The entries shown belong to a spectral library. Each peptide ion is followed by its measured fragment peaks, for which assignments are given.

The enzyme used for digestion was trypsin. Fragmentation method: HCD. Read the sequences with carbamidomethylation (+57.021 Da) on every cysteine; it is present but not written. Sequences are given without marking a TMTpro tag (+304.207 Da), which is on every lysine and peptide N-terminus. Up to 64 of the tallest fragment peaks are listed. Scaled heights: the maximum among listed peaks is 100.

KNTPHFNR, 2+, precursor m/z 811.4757
[
  [110.072, 4] imm(H)
  [112.087, 3] imm(R-NH3)
  [162.752, 3]
  [175.119, 19] y1
  [230.170, 16]
  [232.177, 3]
  [233.181, 4]
  [235.119, 3]
  [272.136, 3] y2-NH3
  [289.162, 5] y2
  [305.215, 5] cleaved tag
  [436.231, 5] y3
  [476.807, 3]
  [579.866, 5]
  [593.864, 11] b5++
  [610.311, 3]
  [653.317, 5] y5-NH3
  [653.400, 4]
  [667.398, 3] b6++
  [670.343, 24] y5
  [724.421, 4] b7++
  [733.426, 3]
  [737.517, 6] b1
  [771.391, 7] y6
  [779.501, 4]
  [780.952, 3]
  [781.459, 6]
  [789.462, 9]
  [794.449, 3]
  [795.483, 3]
  [802.470, 4] precursor-H2O++
  [802.962, 25] precursor-NH3++
  [851.560, 7] b2
  [868.407, 5] y7-NH3
  [885.434, 9] y7
  [924.612, 4] a3
  [952.608, 7] b3
  [1186.719, 3] b5
  [1290.703, 4]
  [1308.723, 3]
  [1317.737, 4]
  [1374.756, 3]
  [1389.768, 4]
  [1392.780, 14]
  [1403.772, 3]
  [1404.783, 4]
  [1406.786, 3]
  [1417.780, 4]
  [1419.794, 3]
  [1420.793, 8]
  [1422.798, 7]
  [1430.768, 3]
  [1443.783, 7]
  [1444.783, 10]
  [1446.796, 8]
  [1447.797, 20]
  [1449.801, 15]
  [1460.808, 23]
  [1461.807, 54]
  [1464.818, 100]
  [1466.826, 74]
  [1491.806, 3]
  [1492.813, 7]
  [1494.822, 4]
]
Confidence in the match: 99%

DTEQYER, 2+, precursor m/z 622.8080
[
  [101.071, 8] imm(Q)
  [102.055, 8] imm(E)
  [112.087, 8] imm(R-NH3)
  [115.087, 3]
  [116.071, 7]
  [136.076, 25] imm(Y)
  [158.093, 11] y1-NH3
  [175.119, 72] y1
  [226.119, 2]
  [230.170, 8]
  [231.098, 4] internal TE
  [233.181, 3]
  [247.108, 4]
  [258.109, 3] internal EQ
  [265.118, 4] internal YE-CO
  [269.125, 8]
  [287.135, 8] y2-NH3
  [292.130, 3] internal QY
  [293.113, 6] internal YE
  [304.162, 6] y2
  [316.664, 3]
  [322.188, 4]
  [359.156, 7] internal TEQ
  [403.162, 2] internal EQY-H2O
  [420.242, 21] b1
  [421.171, 3] internal EQY
  [432.188, 4]
  [450.199, 8] y3-NH3
  [467.225, 7] y3
  [503.278, 2] b2-H2O
  [521.290, 11] b2
  [560.247, 3]
  [577.273, 4] y4-H2O
  [578.257, 5] y4-NH3
  [595.284, 30] y4
  [613.803, 3] precursor-H2O++
  [650.332, 28] b3
  [667.359, 4]
  [724.327, 6] y5
  [750.396, 7] a4
  [778.391, 33] b4
  [781.349, 6]
  [807.366, 3] y6-H2O
  [808.349, 2] y6-NH3
  [825.374, 100] y6
  [913.460, 4] a5
  [923.374, 4]
  [940.400, 4]
  [941.458, 7] b5
  [997.422, 4]
  [1012.436, 3]
  [1015.446, 8]
  [1066.449, 11]
  [1069.459, 7]
  [1070.465, 14]
  [1083.474, 26]
  [1084.472, 59]
  [1087.484, 59]
  [1088.487, 74]
  [1088.621, 3]
  [1112.468, 3]
  [1113.472, 3]
  [1115.478, 5]
  [1116.482, 5]
]
Confidence in the match: 99%

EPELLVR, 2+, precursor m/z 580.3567
[
  [101.071, 6]
  [102.056, 7] imm(E)
  [110.072, 74]
  [112.087, 8] imm(R-NH3)
  [115.087, 8]
  [116.071, 8]
  [120.081, 19]
  [136.076, 12]
  [141.102, 20]
  [158.093, 16] y1-NH3
  [169.097, 64]
  [175.119, 100] y1
  [183.149, 7]
  [199.108, 15]
  [227.103, 25]
  [230.171, 29]
  [232.177, 7]
  [233.180, 12]
  [257.161, 10] y2-NH3
  [263.152, 7]
  [274.188, 8] y2
  [288.204, 11]
  [305.215, 30] cleaved tag
  [323.225, 18]
  [340.187, 31] internal PEL
  [385.256, 32]
  [387.272, 6] y3
  [388.288, 11]
  [399.221, 19]
  [400.218, 7]
  [406.262, 9] a1
  [417.232, 13]
  [418.299, 13]
  [434.258, 46] b1
  [451.320, 56]
  [452.284, 6]
  [453.271, 18] internal PELL
  [489.268, 11]
  [500.356, 33] y4
  [546.358, 8]
  [547.317, 7]
  [552.339, 6] internal PELLV
  [562.350, 13]
  [564.405, 13]
  [634.375, 9]
  [660.353, 37] b3
  [665.453, 7]
  [709.425, 9] y6-NH3
  [726.451, 71] y6
  [745.443, 6] a4
  [773.437, 35] b4
  [775.467, 7]
  [886.520, 14] b5
  [892.551, 11]
  [930.542, 8]
  [981.543, 8]
  [985.552, 8]
  [986.557, 8]
  [987.562, 9]
  [998.565, 27]
  [999.565, 66]
  [1002.577, 53]
  [1003.579, 70]
  [1004.583, 70]
]
Confidence in the match: 98%